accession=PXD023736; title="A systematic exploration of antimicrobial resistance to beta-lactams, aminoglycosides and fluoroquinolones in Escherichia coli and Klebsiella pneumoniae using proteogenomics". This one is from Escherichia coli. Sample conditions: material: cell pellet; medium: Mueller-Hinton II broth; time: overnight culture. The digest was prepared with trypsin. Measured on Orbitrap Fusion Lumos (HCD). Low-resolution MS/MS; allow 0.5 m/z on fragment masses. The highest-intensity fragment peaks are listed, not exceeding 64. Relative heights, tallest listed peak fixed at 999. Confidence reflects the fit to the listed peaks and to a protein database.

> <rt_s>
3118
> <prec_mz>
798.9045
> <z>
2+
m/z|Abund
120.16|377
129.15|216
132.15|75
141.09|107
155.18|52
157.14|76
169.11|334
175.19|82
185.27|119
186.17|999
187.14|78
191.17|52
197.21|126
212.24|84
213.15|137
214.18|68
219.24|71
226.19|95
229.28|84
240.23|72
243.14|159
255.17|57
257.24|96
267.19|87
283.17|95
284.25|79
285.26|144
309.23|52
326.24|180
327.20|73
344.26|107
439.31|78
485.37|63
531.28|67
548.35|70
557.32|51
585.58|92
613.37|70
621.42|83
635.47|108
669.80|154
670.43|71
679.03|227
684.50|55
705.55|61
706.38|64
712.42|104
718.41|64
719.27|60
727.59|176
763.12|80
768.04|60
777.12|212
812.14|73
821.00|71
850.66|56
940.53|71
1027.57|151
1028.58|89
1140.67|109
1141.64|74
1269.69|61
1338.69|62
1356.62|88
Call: NQTLLSSFGTPFER (confidence 0.99)
Modified residues: none
Formula: C71H109N19O23
Monoisotopic mass: 1595.7944 Da
Share of listed intensity explained: 27%
Bond coverage: 8 of 13
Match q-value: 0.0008
Order not fixed by the main ion series: N1-Q2, S7-F8, G9-T10, P11-E13
Peak assignments: {"immonium F": 120.16, "b3-H2O": 326.24, "b7-NH3": 727.59, "b2": 243.14, "y9": 1027.57, "y10": 1140.67, "b3": 344.26, "b2-NH3": 226.19, "y9 M+1": 1028.58, "y1": 175.19, "b4-H2O": 439.31, "y1-H2O": 157.14, "y10 M+1": 1141.64, "y8": 940.53, "y4": 548.35, "y4-NH3": 531.28, "y6": 706.38}